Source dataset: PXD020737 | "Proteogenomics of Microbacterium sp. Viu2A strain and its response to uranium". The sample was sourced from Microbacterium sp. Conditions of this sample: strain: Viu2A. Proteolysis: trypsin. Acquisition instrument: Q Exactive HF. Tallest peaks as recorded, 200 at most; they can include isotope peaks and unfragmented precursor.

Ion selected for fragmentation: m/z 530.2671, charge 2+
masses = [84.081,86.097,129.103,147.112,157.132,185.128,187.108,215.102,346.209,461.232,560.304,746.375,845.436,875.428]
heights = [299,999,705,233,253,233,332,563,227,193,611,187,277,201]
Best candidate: VDGDIVDGAAK [0.90]
Molecular formula: C44H74N12O18; Mass error: -4.5 ppm; Bond coverage: 5 of 10; Order not fixed by the main ion series: V1-D2, G3-I5, G8-A10
Labelled peaks:
imm(L/I)	86.10
y1-H2O	129.10
y6	560.30
b2	215.10
a2	187.11
imm(K-NH3)	84.08
y9	845.44
y1	147.11
y4	346.21
y5	461.23